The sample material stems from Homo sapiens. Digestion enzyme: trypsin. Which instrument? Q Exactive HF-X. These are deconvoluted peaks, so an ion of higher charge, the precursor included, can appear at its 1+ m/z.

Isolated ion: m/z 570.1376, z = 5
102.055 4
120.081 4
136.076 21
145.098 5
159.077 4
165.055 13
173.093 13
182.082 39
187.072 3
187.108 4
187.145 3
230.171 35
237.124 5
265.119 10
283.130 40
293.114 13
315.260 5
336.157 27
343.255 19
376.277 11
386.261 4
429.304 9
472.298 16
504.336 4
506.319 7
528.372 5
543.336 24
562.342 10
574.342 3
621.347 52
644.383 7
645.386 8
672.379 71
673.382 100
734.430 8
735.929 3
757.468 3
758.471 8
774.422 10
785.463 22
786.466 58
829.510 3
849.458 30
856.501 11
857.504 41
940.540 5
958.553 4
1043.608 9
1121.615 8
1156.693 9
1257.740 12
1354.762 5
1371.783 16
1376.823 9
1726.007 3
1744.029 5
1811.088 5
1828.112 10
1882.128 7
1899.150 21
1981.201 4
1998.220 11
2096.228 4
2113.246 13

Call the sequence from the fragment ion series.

At charge 5+, a precursor m/z of 570.1376 gives a neutral mass of 2845.652 Da.

y ladder, starting at 19.018 for water plus a proton, read from the C-terminus:
y1 376.277: +357.259 = K(+229.16)
y 562.342: +186.065 = maybe W, or A + D, or E + G; order not shown
y 774.422: +212.080 = maybe D + P; order not shown
y 1043.608: +269.186 = maybe L/I + R; order not shown
y 1156.693: +113.085 = L/I
y 1257.740: +101.047 = T
y 1371.783: +114.043 = N
y 1828.112: +456.329 = maybe K(+229.16) + V; order not shown
y 1899.150: +71.038 = A
y 1998.220: +99.070 = V
y 2113.246: +115.026 = D
Interval from the last y ion to the full peptide (MH+): 733.41 = residues not identified by this step

b series from the N-terminal end, starting value H+ (1.007):
b1 343.255: +342.248 = L/I with the terminal +229.16
b2 506.319: +163.064 = Y
b3 621.347: +115.028 = D
b4 734.430: +113.083 = L/I
b5 849.458: +115.028 = D
b 1376.823: +527.365 = residues not identified by this step

Across the two ladders, b 1376.823 to the complement of y 1828.112: 357.27 = K(+229.16)
Across the two ladders, b 1376.823 to the complement of y 1371.783: 99.06 = V

These steps get as far as [+229.1629]-LYDLDVAK[+229.1629]VNTL[269.186][212.080][186.065]K[+229.1629], leaving the gaps open. L is written for L/I.

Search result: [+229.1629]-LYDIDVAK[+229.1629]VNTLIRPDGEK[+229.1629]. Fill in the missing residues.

269.186 Da is IR, whose residues add up to 269.185.
212.080 Da is PD, whose residues add up to 212.080.
186.065 Da is GE, whose residues add up to 186.064.
The peptide's calculated mass is 2845.652 Da.

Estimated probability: 99%
Annotated peaks: 102.06 -> imm E, 136.08 -> imm Y, 230.17 -> intact tag, 315.26 -> a1, 343.26 -> b1, 376.28 -> y1, 506.32 -> b2, 528.37 -> int VAK[+229.1629], 562.34 -> y3, 621.35 -> b3, 734.43 -> b4, 735.93 -> y11 2+, 774.42 -> y5, 786.47 -> b10-H2O 2+, 849.46 -> b5, 1043.61 -> y7, 1156.69 -> y8, 1257.74 -> y9, 1354.76 -> y10-NH3, 1371.78 -> y10, 1376.82 -> b8, 1811.09 -> y12-NH3, 1828.11 -> y12, 1882.13 -> y13-NH3, 1899.15 -> y13, 1981.20 -> y14-NH3, 1998.22 -> y14, 2096.23 -> y15-NH3, 2113.25 -> y15